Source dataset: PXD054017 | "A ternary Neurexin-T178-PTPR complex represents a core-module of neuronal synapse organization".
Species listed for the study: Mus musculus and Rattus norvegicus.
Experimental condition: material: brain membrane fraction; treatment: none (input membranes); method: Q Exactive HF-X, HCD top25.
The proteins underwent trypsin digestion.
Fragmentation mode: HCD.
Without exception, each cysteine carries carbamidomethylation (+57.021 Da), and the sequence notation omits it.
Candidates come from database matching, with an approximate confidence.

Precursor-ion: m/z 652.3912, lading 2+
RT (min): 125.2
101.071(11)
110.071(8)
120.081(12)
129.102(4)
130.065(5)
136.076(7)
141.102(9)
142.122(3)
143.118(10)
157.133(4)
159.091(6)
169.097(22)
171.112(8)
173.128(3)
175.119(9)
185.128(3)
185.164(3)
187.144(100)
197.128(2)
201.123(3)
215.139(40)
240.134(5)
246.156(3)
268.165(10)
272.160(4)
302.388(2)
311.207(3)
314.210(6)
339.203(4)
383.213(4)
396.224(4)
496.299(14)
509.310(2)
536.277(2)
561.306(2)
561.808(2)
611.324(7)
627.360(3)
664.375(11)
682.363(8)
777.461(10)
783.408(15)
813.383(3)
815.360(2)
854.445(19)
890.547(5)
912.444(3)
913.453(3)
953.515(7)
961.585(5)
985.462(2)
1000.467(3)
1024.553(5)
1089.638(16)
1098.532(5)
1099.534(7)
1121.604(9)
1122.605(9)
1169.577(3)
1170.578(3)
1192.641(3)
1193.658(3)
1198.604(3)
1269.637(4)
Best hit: TIGAALIGYLGVR (confidence 0.99)
Modifications: none
Calculated mass: 1302.7660 Da
Mass error: +1.4 ppm
Cleavages seen: 7 of 12
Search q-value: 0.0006
Precursor neutral mass: 1302.768 Da
Residues whose order the peaks leave open: T1-I2, G8-V12
Explained peaks: 136.08 (imm(Y)); 143.12 (internal-IG-CO); 157.13 (internal-AL-CO); 171.11 (internal-IG); 175.12 (y1+); 185.13 (internal-AL); 187.14 (a2+); 197.13 (b2-H2O+); 215.14 (b2+); 272.16 (b3+); 396.22 (b5-H2O+); 509.31 (b6-H2O+); 664.38 (y6+); 777.46 (y7+); 890.55 (y8+); 961.59 (y9+); 1089.64 (y11+)
Looks chimeric with: TLVALFTDHQWVAPAVATADLHAR, charge 4, m/z 651.60; its peaks: 246.16 (y2+); 314.21 (b3+); 383.21 (y3+); 496.30 (y4+); 611.32 (y5+); 682.36 (y6+); 783.41 (y7+); 854.45 (y8+); 953.52 (y9+); 1024.55 (y10+); 1121.60 (y11+); 1192.64 (y12+)